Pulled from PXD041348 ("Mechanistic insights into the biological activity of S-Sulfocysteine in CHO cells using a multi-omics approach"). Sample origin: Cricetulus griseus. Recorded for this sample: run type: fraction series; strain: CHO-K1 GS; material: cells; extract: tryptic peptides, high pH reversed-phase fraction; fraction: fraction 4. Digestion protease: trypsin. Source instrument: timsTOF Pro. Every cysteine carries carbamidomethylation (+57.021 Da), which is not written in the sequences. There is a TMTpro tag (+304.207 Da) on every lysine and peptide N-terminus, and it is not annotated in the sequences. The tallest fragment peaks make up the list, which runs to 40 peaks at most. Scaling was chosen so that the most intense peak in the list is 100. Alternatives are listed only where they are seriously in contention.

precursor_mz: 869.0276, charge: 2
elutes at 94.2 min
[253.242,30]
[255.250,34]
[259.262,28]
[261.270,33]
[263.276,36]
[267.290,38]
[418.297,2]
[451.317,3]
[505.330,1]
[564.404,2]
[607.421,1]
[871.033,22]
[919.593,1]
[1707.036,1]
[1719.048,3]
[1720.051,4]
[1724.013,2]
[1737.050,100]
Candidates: {"LSANQQNILK": 0.90}
Modifications: only the fixed ones | Molecular formula: C64[13C]14H135N17[15N]4O22 | Calculated mass: 1736.0442 Da | Share of listed intensity explained: 32% | Bonds covered: 5 of 9 | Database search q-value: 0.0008 | Taxon: Cricetulus griseus | Neutral mass: 1736.041 Da | Order not shown by the fragments: A3-Q5, Q6-I8
Peak identities: 1737.050 is precursor, 451.317 is y(1), 418.297 is b(1), 564.404 is y(2), 919.593 is y(5), 505.330 is b(2)